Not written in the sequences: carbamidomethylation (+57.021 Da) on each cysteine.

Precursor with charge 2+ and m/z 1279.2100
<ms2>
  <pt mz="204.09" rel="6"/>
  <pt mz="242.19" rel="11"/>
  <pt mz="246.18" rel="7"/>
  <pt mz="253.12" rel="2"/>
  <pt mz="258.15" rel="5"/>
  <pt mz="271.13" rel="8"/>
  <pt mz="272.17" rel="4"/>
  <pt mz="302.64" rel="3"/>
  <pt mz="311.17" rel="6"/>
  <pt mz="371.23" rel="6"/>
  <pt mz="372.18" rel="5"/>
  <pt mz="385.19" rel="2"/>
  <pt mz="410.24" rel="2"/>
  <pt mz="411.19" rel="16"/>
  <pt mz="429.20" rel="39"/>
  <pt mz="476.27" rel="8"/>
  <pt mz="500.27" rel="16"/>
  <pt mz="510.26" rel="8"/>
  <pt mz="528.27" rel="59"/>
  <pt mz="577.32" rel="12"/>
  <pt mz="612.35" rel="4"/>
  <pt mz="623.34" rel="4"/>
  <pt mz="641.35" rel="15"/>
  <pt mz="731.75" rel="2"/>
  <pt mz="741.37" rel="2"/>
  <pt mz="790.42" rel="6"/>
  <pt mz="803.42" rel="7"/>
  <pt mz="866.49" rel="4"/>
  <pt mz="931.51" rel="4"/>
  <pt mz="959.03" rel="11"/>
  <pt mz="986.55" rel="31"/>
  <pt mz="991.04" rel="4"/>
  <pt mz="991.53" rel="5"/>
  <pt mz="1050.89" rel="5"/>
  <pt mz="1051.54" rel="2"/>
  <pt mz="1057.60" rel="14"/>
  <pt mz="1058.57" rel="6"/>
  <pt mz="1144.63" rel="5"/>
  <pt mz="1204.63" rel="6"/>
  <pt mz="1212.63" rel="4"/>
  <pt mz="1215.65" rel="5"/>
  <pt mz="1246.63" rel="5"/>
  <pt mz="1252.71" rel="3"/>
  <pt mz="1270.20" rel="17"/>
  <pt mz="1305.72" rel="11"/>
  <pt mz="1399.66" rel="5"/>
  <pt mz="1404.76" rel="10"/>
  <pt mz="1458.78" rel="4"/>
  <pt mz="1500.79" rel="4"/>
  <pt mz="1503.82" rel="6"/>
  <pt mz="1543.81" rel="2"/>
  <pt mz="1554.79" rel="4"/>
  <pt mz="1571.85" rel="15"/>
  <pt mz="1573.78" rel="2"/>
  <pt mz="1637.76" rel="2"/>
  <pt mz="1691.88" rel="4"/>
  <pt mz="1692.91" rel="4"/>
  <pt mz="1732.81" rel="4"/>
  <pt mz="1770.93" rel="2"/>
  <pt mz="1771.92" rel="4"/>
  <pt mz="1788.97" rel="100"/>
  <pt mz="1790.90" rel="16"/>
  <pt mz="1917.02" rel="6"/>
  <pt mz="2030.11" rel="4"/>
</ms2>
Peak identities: 242.19 [int LK]; 246.18 [y2]; 253.12 [b2-H2O]; 258.15 [int TGV]; 271.13 [b2]; 311.17 [int PVN]; 371.23 [int TGVL]; 372.18 [b3]; 385.19 [int PGMV]; 410.24 [int PVNV]; 411.19 [b4-H2O]; 429.20 [b4]; 476.27 [y4]; 500.27 [a5]; 510.26 [b5-H2O]; 528.27 [b5]; 577.32 [y5]; 623.34 [b6-H2O]; 641.35 [b6]; 790.42 [y7]; 866.49 [b8]; 959.03 [y18^2+]; 986.55 [y9]; 991.04 [b19^2+]; 1057.60 [y10]; 1204.63 [y11]; 1252.71 [b12]; 1270.20 [precursor-H2O^2+]; 1305.72 [y12]; 1404.76 [y13]; 1500.79 [b14]; 1503.82 [y14]; 1571.85 [b15]; 1691.88 [y16]; 1770.93 [y17-H2O]; 1771.92 [y17-NH3]; 1788.97 [y17]; 1917.02 [y18]; 2030.11 [y19]
Leading candidate: [Acetyl]-VETGVLKPGMVVTFAPVNVTTEVK
Match probability: 0.99
Elemental formula: C116H193N27O35S
Error: +7.1 ppm
Intensity explained: 82%
Cleavages seen: 17 of 23
Observed mass: 2556.405 Da

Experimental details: This sample is of Homo sapiens origin. The sample: strain: OVISE; material: cultured cells; genotype: ARID1A mutant with tet-inducible wild-type ARID1A; treatment: vehicle (DMSO); time: 96 h; medium: RPMI 1640 with 10% fetal calf serum. Proteolysis: trypsin. Method used for fragmentation: HCD.